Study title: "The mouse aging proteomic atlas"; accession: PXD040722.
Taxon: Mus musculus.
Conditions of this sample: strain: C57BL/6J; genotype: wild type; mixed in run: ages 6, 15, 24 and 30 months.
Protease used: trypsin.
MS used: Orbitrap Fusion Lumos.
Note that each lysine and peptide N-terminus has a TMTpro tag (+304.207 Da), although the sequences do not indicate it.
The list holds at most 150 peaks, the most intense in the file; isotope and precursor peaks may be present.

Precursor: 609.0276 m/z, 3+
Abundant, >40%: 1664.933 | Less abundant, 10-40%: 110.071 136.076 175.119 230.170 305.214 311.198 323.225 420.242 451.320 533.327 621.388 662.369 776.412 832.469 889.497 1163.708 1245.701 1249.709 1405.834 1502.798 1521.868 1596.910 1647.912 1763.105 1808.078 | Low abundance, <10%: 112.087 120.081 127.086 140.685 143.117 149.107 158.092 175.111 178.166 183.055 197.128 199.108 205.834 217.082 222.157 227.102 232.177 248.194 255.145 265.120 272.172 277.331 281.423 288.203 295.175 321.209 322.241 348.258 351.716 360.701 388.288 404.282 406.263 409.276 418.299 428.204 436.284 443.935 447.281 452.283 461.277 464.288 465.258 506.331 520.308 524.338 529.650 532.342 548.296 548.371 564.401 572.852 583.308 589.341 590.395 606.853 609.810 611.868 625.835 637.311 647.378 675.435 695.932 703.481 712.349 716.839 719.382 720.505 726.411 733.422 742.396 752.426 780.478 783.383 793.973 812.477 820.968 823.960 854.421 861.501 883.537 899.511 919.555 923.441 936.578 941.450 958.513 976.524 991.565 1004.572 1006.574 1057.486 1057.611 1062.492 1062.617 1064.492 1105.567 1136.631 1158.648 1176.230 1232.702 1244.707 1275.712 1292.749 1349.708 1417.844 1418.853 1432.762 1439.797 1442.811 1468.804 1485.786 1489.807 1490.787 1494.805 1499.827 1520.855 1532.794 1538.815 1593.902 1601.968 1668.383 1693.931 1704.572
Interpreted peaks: 175.12 is y1 +R; 720.51 is y3 +LK; 936.58 is y5 +SE; 1163.71 is y8 +GGI; 1292.75 is y9 +E; 1405.83 is y10 +L; 420.24 is b1 +D; 533.33 is b2 +L; 662.37 is b3 +E; 776.41 is b5 +GG; 889.50 is b6 +I; 976.52 is b7 +S; 1105.57 is b8 +E; 158.09 is y1-17; 590.40 is y2-17; 703.48 is y3-17; 919.56 is y5-17; 1275.71 is y9-17; 958.51 is b7-18; 861.50 is a6; 675.44 is internal-ELK; 112.09 is imm. R-17; 305.21 is tag ion
Candidates, best first:
1. DLEGGISELKR | 99%
Formula: C67[13C]14H139N17[15N]4O25
Precursor mass error: +0.4 ppm
Share of listed intensity explained: 27%
Bond coverage: 8 of 10
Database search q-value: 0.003
Protein: Nesprin-1 (Syne1, Q6ZWR6)
Observed mass: 1824.061 Da
Stretches of unproven order: L9-K10